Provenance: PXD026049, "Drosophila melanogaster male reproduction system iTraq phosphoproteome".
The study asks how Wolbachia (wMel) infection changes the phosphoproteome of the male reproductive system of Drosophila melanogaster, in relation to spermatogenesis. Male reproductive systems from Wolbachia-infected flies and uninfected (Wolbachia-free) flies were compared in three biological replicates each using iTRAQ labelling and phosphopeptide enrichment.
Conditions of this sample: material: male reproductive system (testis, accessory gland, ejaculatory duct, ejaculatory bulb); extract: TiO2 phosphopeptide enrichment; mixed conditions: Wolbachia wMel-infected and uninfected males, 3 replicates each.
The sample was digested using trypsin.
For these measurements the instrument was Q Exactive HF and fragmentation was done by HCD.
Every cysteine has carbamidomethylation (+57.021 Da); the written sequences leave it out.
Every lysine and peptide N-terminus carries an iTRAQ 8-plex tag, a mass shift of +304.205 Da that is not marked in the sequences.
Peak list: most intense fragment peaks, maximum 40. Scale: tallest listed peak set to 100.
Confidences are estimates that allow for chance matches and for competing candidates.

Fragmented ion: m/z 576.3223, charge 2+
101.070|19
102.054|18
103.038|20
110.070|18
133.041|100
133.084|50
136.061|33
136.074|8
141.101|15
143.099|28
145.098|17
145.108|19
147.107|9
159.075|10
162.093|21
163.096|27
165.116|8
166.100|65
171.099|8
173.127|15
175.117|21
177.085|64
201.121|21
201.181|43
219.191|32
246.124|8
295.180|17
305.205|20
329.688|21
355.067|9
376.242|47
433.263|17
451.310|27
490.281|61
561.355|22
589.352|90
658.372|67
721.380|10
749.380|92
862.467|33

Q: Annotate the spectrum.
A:
177.085  y2
589.352  b4
749.380  b5
862.467  b6
159.075  y2-H2O
133.041  imm(C(cam))

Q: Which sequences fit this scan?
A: AGGVCLLSA
Match confidence: 98%

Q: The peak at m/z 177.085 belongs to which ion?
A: The peak at m/z 177.085 comes from y2, that is, the last 2 residues (SA), charge 1+.

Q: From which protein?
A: Large ribosomal subunit protein uL15 (RpL27A, P41092), residues 141 to 149.

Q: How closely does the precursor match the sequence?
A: The calculated m/z is 576.3234, so the error is -2.0 ppm.